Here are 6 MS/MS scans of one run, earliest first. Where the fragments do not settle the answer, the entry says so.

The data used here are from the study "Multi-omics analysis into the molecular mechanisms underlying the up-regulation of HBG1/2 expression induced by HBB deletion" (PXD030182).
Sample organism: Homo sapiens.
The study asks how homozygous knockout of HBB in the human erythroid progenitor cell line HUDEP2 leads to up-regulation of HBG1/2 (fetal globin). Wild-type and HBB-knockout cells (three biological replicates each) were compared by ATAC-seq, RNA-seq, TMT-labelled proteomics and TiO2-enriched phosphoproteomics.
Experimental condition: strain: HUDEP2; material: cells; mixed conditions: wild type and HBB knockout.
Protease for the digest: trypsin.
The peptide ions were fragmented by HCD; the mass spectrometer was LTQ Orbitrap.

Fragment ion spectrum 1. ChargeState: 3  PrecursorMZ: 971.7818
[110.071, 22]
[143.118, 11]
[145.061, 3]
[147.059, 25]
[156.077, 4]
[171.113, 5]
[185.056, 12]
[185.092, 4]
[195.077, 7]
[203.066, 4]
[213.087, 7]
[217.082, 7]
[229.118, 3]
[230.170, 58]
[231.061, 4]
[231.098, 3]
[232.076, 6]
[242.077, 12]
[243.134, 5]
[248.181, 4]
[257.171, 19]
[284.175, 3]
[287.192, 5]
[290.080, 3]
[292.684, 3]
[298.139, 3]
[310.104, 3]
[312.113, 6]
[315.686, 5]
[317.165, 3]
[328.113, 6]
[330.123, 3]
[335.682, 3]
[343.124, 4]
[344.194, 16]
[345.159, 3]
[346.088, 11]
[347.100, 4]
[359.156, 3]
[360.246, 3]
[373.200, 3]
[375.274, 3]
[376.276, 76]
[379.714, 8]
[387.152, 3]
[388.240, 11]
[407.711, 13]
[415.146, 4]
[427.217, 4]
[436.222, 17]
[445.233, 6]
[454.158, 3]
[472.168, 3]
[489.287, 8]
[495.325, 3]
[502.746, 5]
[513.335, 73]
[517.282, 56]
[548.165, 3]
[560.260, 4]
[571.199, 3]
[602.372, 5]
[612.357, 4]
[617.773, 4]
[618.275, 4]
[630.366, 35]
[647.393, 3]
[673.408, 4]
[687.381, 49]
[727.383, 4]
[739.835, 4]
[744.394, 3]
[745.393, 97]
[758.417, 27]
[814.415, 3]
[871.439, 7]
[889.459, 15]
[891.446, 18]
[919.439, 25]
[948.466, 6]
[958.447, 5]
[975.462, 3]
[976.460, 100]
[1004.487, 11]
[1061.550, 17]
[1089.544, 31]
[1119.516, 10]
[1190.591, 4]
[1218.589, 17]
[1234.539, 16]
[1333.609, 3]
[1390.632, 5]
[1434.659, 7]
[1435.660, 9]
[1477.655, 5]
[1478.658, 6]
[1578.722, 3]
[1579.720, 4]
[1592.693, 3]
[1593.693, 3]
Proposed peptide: [+229.1629]-GTELDC[+71.0371]GIETDSGVDDDMAC[+71.0371]HK[+229.1629] as its M+2 isotope [high, 90%]
Protein: Caspase-3 (CASP3, P42574)
Position in protein: 165-186
Neutral mass: 2912.324 Da (M+2 peak)
Annotated peaks: b7+ = 976.46, b5+ = 745.39, y1+ = 376.28, y2+ = 513.34, intact tag = 230.17, b3+ = 517.28, y3+ = 687.38, b4+ = 630.37, b8+ = 1089.54, y4+ = 758.42, b6+ = 919.44, Imm-H = 110.07, y2++ = 257.17, a6+ = 891.45, b9+ = 1218.59, a8+ = 1061.55, y3++ = 344.19, y8+ = 1234.54, y5+ = 889.46, internal DS-H2O = 185.06, internal DDD = 346.09, internal GI-CO = 143.12, b2+ = 388.24, y6+ = 1004.49, y7+ = 1119.52, b11+ 13C = 1435.66, y4++ = 379.71, a3+ = 489.29, internal TE-H2O = 213.09, internal TD = 217.08, b11+ = 1434.66, y11+ 13C = 1478.66, a7+ = 948.47, y5++ = 445.23, internal C[+71.0371]G = 232.08, internal C[+71.0371]H = 312.11, a4+ = 602.37, internal EL = 243.13, y6++ = 502.75, y10+ = 1390.63, b1+ = 287.19, internal GI = 171.11, b7-H2O+ = 958.45, y11+ = 1477.66, b4-H2O+ = 612.36, y8++ 13C = 618.28, internal DD = 231.06, b5-H2O+ = 727.38, y7++ = 560.26, b13+ 13C = 1579.72, y8++ = 617.77, internal DS = 203.07, a9+ = 1190.59, internal DC[+71.0371]G = 347.10, internal DSGV = 359.16, y3-NH3++ = 335.68, internal C[+71.0371]GI = 345.16, b13+ = 1578.72, a2+ = 360.25, internal TE = 231.10, internal LD = 229.12, internal SG = 145.06, y2-H2O+ = 495.33, y12+ 13C = 1593.69, y9+ = 1333.61, y12+ = 1592.69, internal GVDD = 387.15, internal DC[+71.0371] = 290.08

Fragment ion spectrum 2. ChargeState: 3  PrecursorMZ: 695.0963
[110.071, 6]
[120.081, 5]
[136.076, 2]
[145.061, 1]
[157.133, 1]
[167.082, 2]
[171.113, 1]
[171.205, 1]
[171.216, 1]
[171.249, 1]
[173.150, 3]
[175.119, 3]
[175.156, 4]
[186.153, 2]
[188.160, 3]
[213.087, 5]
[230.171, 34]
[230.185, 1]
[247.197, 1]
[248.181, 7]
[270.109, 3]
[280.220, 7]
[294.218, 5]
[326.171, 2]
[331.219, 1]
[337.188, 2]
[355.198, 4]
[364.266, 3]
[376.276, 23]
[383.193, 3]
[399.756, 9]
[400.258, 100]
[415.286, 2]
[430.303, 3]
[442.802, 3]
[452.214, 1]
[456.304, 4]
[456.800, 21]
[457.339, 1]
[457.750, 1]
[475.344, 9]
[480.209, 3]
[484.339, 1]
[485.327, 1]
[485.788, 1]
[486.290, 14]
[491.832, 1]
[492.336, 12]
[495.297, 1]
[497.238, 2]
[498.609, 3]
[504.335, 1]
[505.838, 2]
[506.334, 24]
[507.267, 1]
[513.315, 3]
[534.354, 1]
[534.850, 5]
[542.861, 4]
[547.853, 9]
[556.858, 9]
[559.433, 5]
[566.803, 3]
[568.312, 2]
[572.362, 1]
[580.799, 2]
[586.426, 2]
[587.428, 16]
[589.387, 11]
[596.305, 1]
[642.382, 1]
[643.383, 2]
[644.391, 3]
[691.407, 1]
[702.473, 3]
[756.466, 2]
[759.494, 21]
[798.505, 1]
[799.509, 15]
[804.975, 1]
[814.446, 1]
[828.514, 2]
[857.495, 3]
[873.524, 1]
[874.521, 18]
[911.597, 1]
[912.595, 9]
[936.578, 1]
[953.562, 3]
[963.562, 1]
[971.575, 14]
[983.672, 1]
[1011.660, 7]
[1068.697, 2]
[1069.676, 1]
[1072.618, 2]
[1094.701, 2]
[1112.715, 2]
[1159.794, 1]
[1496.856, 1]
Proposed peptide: (tmt)-K(tmt)PDIVTPN(deam)GLNVK(tmt) [very high, 99%]
Precursor mass error: +0.6 ppm
Protein: Glycogen [starch] synthase, muscle (GYS1, P13807)
Position in protein: 273-285
Neutral mass: 2082.267 Da
Annotated peaks: b3++ = 400.26, intact tag = 230.17, b5++ = 506.33, y1+ = 376.28, b4++ = 456.80, y5+ = 759.49, y6+ = 874.52, b1+ = 587.43, b3+ = 799.51, y7++ = 486.29, y7+ = 971.58, y3+ = 589.39, y2+ = 475.34, b4+ = 912.60, b6++ = 556.86, b6-H2O++ = 547.85, b5+ = 1011.66, internal PD = 213.09, b1++ = 294.22, a1+ = 559.43, y6-NH3+ = 857.50, y4+ = 702.47, internal PN(deam)GL = 383.19, internal PN(deam)G = 270.11, b6-H2O+ = 1094.70, b6+ = 1112.72, internal PN(deam)GLN = 497.24, internal PDI = 326.17, y8+ = 1072.62, internal PN(deam)GLNV = 596.31, a5+ = 983.67, y12+ = 1496.86, b9++ = 691.41, y3-NH3+ = 572.36, b11++ = 804.98, internal GL = 171.11

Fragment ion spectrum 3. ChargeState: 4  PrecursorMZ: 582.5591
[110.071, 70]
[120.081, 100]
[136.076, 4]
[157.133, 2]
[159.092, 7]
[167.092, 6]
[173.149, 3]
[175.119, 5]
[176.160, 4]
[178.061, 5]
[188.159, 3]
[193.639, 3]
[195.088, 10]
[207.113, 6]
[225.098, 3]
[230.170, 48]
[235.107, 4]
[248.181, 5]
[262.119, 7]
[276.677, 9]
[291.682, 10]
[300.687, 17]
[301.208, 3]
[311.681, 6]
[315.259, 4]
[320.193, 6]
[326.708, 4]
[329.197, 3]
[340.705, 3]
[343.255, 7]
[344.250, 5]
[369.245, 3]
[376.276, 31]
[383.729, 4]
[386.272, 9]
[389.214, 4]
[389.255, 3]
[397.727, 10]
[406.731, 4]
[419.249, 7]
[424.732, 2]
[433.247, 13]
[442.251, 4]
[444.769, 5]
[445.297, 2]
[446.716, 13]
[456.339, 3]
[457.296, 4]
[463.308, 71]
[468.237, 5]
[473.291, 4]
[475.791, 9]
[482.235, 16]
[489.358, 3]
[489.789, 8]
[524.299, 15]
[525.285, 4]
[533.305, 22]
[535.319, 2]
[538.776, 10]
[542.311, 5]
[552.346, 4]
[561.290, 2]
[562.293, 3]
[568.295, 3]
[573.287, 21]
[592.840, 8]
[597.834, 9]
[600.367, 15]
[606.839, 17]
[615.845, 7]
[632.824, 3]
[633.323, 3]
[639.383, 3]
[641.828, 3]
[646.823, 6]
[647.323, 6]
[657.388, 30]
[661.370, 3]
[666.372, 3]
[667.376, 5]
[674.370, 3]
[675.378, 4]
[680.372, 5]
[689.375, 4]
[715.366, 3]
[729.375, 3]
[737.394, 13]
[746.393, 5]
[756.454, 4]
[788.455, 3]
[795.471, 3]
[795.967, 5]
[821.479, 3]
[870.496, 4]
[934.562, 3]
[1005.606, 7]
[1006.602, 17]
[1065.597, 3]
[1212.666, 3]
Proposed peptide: unassigned
Neutral mass: 2326.207 Da

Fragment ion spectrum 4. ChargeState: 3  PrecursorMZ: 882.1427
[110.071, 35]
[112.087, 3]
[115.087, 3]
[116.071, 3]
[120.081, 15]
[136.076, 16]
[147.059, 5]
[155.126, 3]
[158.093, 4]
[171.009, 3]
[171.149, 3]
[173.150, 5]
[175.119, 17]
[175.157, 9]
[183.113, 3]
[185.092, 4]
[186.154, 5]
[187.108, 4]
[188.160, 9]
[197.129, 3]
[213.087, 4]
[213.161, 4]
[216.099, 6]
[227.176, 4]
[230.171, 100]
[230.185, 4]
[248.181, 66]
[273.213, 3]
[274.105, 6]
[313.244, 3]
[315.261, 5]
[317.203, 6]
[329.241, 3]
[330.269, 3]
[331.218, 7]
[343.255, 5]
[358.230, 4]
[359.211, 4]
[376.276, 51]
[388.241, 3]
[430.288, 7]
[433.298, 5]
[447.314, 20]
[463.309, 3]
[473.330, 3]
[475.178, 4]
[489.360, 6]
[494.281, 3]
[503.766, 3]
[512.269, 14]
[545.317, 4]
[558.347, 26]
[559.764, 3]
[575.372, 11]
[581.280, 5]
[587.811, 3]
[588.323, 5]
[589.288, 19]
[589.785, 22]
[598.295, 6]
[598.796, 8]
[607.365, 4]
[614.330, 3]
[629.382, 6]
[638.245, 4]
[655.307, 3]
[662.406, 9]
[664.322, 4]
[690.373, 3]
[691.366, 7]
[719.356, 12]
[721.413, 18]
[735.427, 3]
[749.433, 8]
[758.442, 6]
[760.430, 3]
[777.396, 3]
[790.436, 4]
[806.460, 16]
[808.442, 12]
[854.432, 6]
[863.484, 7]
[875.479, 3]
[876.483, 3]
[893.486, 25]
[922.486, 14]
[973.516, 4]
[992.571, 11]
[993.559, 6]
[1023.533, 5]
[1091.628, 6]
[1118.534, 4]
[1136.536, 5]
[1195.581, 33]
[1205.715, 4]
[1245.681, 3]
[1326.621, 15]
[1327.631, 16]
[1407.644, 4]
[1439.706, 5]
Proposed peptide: (tmt)-SLQYSNTGDMILVVSGSSQAK(tmt) as its M+1 isotope [very high, 99%]
Protein: WD repeat-containing protein 70 (WDR70, Q9NW82)
Position in protein: 234-254
Neutral mass: 2643.406 Da (M+1 peak)
Annotated peaks: intact tag = 230.17, y1+ = 376.28, b9+ = 1195.58, b3+ = 558.35, y7+ = 893.49, y2+ = 447.31, b4+ = 721.41, y6+ = 806.46, b10+ 13C = 1327.63, Imm-Y = 136.08, b10+ = 1326.62, b6+ = 922.49, b5+ = 808.44, y3+ = 575.37, y4+ = 662.41, y5+ = 749.43, b2+ = 430.29, internal TGD = 274.11, b1+ = 317.20, y9+ = 1091.63, b11+ = 1439.71, b7+ = 1023.53, b5-H2O+ = 790.44, y7-H2O+ 13C = 876.48, y7-H2O+ = 875.48

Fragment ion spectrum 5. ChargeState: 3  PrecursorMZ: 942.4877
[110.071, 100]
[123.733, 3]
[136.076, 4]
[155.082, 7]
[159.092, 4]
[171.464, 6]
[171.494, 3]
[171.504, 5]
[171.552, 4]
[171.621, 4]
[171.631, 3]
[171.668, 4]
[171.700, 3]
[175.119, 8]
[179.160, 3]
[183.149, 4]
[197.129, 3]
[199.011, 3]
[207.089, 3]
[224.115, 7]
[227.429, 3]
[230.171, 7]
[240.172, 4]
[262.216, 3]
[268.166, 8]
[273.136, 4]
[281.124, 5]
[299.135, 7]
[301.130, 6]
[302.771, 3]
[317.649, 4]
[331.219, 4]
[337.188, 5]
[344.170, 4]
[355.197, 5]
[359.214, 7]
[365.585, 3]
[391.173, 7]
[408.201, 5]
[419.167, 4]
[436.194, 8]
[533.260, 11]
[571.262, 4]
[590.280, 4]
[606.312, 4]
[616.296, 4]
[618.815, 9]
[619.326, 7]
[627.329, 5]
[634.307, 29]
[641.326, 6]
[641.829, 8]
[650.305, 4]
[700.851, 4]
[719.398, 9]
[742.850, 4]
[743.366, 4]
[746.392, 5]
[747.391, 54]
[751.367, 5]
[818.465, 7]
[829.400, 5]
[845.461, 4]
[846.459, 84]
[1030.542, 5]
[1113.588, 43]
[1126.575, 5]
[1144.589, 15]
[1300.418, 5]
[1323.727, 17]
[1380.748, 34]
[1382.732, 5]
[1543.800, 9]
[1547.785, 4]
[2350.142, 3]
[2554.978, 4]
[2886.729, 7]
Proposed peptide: [+229.1629]-EC[+71.0371]TIVPSNHYGPIPGIPVGTMWR as its M+1 isotope [high, 90%]
Protein: E3 ubiquitin-protein ligase UHRF1 (UHRF1, Q96T88)
Position in protein: 409-431
Neutral mass: 2824.441 Da (M+1 peak)
Annotated peaks: Imm-H = 110.07, b5+ = 846.46, b4+ = 747.39, y10+ = 1113.59, y13+ = 1380.75, b3+ = 634.31, y12+ = 1323.73, b8+ = 1144.59, b2+ = 533.26, a4+ = 719.40, y14+ = 1543.80, internal PSNH = 436.19, b9++ 13C = 641.83, y1+ = 175.12, internal GPI = 268.17, internal GP = 155.08, intact tag = 230.17, b1+ = 359.21, a5+ = 818.47, internal PSN = 299.14, b9++ = 641.33, internal HY = 301.13, internal PVGT = 355.20, b8-H2O+ = 1126.58, b7+ = 1030.54, b11++ = 751.37, y7-NH3+ = 829.40, internal PSN-H2O = 281.12, y2-NH3+ = 344.17, a3+ = 606.31, b3-H2O+ = 616.30, a1+ = 331.22, Imm-Y = 136.08, b11-NH3++ = 742.85, y5+ = 650.31, internal HY-CO = 273.14, Imm-W = 159.09, internal VP = 197.13

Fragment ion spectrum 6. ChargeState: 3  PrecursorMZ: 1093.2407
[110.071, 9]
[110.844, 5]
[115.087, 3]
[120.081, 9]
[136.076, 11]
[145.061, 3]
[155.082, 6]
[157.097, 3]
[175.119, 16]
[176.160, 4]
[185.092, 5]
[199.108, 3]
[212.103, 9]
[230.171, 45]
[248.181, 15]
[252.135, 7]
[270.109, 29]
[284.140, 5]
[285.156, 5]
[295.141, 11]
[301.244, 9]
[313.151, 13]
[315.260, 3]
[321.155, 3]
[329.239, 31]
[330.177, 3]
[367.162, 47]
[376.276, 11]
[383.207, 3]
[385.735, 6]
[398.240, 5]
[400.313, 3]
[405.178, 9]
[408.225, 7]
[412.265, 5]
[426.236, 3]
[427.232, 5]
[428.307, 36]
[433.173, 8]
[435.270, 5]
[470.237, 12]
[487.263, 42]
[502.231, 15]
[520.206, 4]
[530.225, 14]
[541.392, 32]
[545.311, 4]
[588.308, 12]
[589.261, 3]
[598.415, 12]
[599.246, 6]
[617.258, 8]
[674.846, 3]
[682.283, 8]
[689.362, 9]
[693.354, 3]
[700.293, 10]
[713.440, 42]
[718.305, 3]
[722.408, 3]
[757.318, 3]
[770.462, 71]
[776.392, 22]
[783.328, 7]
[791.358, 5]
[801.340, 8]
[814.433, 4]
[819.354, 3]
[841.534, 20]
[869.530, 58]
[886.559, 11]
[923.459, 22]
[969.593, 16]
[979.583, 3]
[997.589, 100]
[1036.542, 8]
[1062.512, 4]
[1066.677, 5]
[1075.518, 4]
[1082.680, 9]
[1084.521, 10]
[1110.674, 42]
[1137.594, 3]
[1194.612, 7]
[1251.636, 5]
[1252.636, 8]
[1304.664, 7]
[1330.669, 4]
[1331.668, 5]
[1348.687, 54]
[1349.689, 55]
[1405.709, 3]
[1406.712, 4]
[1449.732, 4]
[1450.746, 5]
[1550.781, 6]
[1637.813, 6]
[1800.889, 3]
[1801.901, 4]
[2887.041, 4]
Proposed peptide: (tmt)-VVLGDGVQLPPGDYSTTPGGTLFSTTPGGTR as its M+1 isotope [very high, 99%]
Protein: Eukaryotic translation initiation factor 4E-binding protein 1 (EIF4EBP1, Q13541)
Position in protein: 21-51
Neutral mass: 3276.700 Da (M+1 peak)
Annotated peaks: b8+ = 997.59, b6+ = 770.46, b7+ = 869.53, y14+ 13C = 1349.69, y14+ = 1348.69, internal PPGD = 367.16, intact tag = 230.17, b5+ = 713.44, y5+ = 487.26, b9+ = 1110.67, b2+ = 428.31, b3+ = 541.39, b1+ = 329.24, internal PGD = 270.11, y8+ = 776.39, y9+ = 923.46, a7+ = 841.53, y1+ = 175.12, a8+ = 969.59, internal PPGDY = 530.23, internal TPGG = 313.15, b4+ = 598.42, y6+ = 588.31, y5-NH3+ = 470.24, Imm-Y = 136.08, y7+ = 689.36, a1+ = 301.24, a9+ = 1082.68, internal PGG = 212.10, Imm-F = 120.08, y10+ = 1036.54, internal PGDY = 433.17, y13+ 13C = 1252.64, internal PPGDYS = 617.26, y12+ = 1194.61, internal PPG = 252.14, internal PG = 155.08, y16+ = 1550.78, y17+ = 1637.81, y15+ 13C = 1450.75, y14-NH3+ = 1331.67, y13+ = 1251.64, internal GVQ = 285.16, internal GVQL = 398.24, y15+ = 1449.73, y14-H2O+ = 1330.67, y18+ 13C = 1801.90, internal PGDYS = 520.21, a2+ = 400.31, b8-H2O+ = 979.58, internal PGGTL = 426.24, y11+ = 1137.59, y18+ = 1800.89, internal GV = 157.10, y14++ = 674.85, internal TP = 199.11